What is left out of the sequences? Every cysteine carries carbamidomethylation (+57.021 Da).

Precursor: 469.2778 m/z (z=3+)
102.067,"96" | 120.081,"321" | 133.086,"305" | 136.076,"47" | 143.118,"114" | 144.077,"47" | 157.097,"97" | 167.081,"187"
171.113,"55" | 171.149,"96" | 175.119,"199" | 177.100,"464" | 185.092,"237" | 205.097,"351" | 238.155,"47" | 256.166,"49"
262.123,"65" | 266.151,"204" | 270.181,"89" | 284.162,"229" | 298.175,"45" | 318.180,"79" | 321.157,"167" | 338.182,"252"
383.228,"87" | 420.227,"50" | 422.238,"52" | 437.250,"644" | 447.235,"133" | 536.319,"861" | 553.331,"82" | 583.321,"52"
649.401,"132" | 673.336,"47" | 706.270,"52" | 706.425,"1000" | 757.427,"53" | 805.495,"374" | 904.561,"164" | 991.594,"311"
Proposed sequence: GFLPSVVGIVVYR
Confidence: near certain, 99%
Modified residues: none
Elemental formula: C68H108N16O16
Precursor error: -1.0 ppm
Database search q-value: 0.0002
Source protein: ADP,ATP carrier protein 2 (PET9, P18239)
Neutral mass: 1404.812 Da
Residues the ladder does not order: G1-F2
Identified fragments: 120.081 -> imm. F, 136.076 -> imm. Y, 143.118 -> int. GI-CO, 157.097 -> int. VG, 167.081 -> int. PS-H2O, 171.113 -> int. GI, 175.119 -> y1, 177.100 -> a2, 185.092 -> int. PS, 205.097 -> b2, 256.166 -> int. VVG, 266.151 -> int. PSV-H2O, 270.181 -> int. VGI, 284.162 -> int. PSV, 298.175 -> int. LPS, 318.180 -> b3, 321.157 -> y2-NH3, 338.182 -> y2, 383.228 -> int. PSVV, 420.227 -> y3-NH3, 437.250 -> y3, 536.319 -> y4, 553.331 -> int. PSVVGI, 583.321 -> b6-H2O, 649.401 -> y5, 706.425 -> y6, 757.427 -> b8, 805.495 -> y7, 904.561 -> y8, 991.594 -> y9

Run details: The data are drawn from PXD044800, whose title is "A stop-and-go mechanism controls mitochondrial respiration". Material from Saccharomyces cerevisiae was analysed. The study asks how assembly of respiratory complex IV and ATP synthase (complex V) is coordinated in yeast mitochondria, identifying the protein Mra1 as a brake on complex IV assembly. Mitochondria from wild-type and knockout yeast were analysed by complexome profiling (blue-native gel slices) and by differential label-free proteomics of triplicate mitochondrial preparations. Conditions of this sample: material: mitochondria. The digesting enzyme was trypsin. Note that the instrument was Orbitrap Exploris 480.